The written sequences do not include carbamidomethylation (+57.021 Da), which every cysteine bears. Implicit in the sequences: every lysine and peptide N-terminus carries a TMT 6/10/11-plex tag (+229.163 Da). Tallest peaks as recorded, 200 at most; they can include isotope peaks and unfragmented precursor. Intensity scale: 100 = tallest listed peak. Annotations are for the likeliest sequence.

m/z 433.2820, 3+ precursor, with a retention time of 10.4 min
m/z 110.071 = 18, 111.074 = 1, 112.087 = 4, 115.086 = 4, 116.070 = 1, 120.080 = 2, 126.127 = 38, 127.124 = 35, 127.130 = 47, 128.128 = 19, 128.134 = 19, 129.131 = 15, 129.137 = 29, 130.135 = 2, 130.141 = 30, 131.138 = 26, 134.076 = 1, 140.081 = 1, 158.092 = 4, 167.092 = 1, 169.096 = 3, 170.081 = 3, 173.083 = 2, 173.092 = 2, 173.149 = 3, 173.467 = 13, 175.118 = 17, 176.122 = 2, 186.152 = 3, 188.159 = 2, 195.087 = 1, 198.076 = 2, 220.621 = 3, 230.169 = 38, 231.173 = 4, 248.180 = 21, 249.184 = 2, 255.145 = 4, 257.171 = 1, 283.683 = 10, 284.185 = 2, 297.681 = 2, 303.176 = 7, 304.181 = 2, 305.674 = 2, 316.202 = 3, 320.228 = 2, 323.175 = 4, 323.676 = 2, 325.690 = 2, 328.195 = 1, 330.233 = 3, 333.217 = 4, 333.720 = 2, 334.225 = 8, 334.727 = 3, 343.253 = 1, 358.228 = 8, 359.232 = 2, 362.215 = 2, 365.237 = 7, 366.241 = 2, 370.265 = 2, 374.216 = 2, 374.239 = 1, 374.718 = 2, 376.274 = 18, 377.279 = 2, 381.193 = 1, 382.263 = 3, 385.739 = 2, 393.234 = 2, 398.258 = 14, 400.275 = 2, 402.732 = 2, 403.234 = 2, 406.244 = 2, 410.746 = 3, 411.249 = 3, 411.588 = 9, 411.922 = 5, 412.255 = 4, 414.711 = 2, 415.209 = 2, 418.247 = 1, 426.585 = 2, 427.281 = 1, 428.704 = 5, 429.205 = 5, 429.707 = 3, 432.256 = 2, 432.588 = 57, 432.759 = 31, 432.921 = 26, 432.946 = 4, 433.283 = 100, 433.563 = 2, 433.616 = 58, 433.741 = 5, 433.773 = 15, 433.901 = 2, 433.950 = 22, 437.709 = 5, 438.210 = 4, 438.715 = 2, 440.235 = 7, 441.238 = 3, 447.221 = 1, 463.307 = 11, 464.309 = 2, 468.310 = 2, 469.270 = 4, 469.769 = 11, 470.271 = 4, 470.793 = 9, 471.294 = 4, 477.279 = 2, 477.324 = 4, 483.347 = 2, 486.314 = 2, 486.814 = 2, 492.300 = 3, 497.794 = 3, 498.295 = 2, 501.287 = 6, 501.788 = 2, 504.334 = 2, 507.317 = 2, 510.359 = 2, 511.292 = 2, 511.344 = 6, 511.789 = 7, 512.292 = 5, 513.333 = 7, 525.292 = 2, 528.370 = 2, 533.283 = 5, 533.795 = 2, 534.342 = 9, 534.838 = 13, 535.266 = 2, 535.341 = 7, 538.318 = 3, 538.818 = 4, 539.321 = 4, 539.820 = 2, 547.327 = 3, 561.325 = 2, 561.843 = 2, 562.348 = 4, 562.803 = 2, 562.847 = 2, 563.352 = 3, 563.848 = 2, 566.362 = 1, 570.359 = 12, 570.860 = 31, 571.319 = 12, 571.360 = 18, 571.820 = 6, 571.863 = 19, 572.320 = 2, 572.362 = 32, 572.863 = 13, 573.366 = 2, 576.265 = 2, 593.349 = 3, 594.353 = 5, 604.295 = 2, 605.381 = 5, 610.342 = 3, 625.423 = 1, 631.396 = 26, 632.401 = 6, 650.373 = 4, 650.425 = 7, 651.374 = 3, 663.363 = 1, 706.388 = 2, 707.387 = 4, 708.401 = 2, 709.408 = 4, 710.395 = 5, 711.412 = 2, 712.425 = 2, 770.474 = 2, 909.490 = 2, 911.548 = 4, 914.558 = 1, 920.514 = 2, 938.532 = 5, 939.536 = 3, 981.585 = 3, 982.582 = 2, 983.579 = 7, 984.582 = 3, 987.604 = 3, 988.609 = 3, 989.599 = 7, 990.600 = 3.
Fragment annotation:
* 376.274 = y1
* 463.307 = y2
* 534.342 = y3
* 631.396 = y4
* 316.202 = y4(2+)
* 486.314 = y7(2+)
* 398.258 = b2
* 511.344 = b3
* 334.225 = b4(2+)
* 770.474 = y5-NH3
* 385.739 = y5-NH3(2+)
* 374.239 = b5-NH3(2+)
* 370.265 = a2
* 483.347 = a3
* 427.281 = p-H2O(3+)
* 433.283 = p(3+)
* 112.087 = imm R-NH3
* 230.169 = whole tag
* 126.127 = reporter ion
* 127.124 = reporter ion
* 127.130 = reporter ion
* 128.128 = reporter ion
* 128.134 = reporter ion
* 129.131 = reporter ion
* 129.137 = reporter ion
* 130.135 = reporter ion
* 130.141 = reporter ion
* 131.138 = reporter ion
* 231.173 = whole tag M+1
* 334.727 = b4(2+) M+1
* 377.279 = y1 M+1
* 433.616 = p(3+) M+1
* 464.309 = y2 M+1
* 486.814 = y7(2+) M+1
* 632.401 = y4 M+1
Peptide: PAIRPASK 0.99
Modified residues: only the fixed ones
Elemental formula: C53[13C]8H106N14[15N]2O14
Precursor mass error: -3.2 ppm
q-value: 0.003
Protein's organism: Chaetomium thermophilum
Precursor neutral mass: 1296.824 Da
Residues whose order the peaks leave open: none

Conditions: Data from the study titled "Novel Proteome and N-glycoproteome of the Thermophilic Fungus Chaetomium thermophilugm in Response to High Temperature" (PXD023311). In terms of species, the sample is from Thermochaetoides thermophila. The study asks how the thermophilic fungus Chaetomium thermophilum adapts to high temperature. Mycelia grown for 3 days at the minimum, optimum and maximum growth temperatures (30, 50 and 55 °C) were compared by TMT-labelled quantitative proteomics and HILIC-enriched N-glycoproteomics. Sample details: strain: CGMCC 3.17990; material: mycelium; medium: CCM medium; time: 3 days growth; temperature: 30, 50 and 55 °C mixed in one TMT set; fraction: 17. Proteins were subjected to digestion with trypsin. The fragmentation method was HCD, and the measurements were made on Q Exactive Plus.